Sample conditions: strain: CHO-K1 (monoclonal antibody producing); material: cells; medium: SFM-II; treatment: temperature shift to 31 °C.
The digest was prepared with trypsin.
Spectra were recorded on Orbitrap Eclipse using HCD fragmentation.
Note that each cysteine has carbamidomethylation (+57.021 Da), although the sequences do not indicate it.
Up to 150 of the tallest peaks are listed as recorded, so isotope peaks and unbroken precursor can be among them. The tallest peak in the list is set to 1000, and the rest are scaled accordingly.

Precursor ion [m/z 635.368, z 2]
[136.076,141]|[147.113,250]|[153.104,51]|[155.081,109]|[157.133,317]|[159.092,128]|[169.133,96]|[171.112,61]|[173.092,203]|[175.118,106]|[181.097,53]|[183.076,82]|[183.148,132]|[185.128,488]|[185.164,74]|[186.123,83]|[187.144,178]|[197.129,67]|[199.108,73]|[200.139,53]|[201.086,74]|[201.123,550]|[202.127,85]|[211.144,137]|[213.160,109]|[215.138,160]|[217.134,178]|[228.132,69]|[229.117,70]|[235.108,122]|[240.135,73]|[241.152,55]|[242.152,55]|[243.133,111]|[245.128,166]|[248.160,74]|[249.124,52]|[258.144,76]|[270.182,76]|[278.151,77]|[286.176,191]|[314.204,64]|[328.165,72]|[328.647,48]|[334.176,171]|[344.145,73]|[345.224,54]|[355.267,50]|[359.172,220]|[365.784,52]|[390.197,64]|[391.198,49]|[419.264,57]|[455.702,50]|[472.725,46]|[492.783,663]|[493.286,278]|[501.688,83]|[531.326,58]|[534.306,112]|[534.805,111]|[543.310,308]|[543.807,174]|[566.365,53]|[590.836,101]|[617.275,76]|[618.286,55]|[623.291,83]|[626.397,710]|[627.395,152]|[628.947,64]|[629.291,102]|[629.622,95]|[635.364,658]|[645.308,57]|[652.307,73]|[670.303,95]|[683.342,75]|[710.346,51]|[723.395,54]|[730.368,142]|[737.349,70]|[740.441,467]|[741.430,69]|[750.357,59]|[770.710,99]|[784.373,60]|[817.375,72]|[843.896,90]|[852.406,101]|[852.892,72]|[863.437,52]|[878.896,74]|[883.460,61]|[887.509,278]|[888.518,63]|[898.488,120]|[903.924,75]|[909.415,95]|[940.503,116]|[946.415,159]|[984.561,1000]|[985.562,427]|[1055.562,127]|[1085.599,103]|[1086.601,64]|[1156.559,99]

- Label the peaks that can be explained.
  157.133	a2
175.118	y1
185.128	b2
286.176	b3
345.224	y3
359.172	int. PFN
492.783	y9++
493.286	y9++ 13C
534.306	y10-H2O++
534.805	y10-H2O++ 13C
543.310	y10++
543.807	y10++ 13C
626.397	y6
627.395	y6 13C
635.364	precursor++
740.441	y7
887.509	y8
888.518	y8 13C
984.561	y9
985.562	y9 13C
1085.599	y10
1086.601	y10 13C

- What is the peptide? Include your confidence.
    ALTPFNPLAGLR	99%

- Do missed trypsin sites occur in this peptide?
  None were missed.

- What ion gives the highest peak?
  What appears at m/z 984.561 is y9, namely the last 9 residues (PFNPLAGLR), charge 1+.

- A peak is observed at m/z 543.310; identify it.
  The identity of the m/z 543.310 peak is y10++: the last 10 residues (TPFNPLAGLR), charge 2+.

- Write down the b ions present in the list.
  b2 and b3.